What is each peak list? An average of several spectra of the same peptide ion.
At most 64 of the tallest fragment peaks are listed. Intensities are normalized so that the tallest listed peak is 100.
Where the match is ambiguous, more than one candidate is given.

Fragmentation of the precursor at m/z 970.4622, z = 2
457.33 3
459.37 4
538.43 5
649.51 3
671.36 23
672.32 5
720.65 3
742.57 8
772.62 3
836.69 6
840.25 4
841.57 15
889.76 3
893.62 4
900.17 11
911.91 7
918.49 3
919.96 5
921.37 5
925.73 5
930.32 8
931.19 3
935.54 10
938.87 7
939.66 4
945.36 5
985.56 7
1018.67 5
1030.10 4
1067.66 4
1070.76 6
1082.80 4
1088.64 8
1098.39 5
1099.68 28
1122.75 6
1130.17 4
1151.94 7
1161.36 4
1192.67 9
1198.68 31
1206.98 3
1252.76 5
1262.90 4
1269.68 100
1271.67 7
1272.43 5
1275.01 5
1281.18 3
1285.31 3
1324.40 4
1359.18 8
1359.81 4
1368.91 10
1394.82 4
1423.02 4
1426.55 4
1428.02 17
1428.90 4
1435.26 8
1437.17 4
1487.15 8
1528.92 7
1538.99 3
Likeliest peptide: DDVELVAVNDPFITTEY
ID confidence: 99%
Other candidates: none in contention
Mods: none
Formula: C87H130N18O32
Calculated mass: 1938.9099 Da
Explained intensity: 52%
Backbone bonds with an ion: 9 of 16
Order not fixed by the main ion series: D1-E4, P11-I13, T15-Y17
Annotation:
985.56 y8
1099.68 y9
1198.68 y10
1269.68 y11
1368.91 y12
459.37 b4
671.36 b6
742.57 b7
841.57 b8
1070.76 b10
1428.02 b13
1528.92 b14
1252.76 y11-NH3
672.32 b6+i
1428.90 b13+i

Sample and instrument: Sampled organism(s): Arabidopsis thaliana. The peptide ions were fragmented by CID. Fragment masses are of low resolution, good to about 0.5 m/z.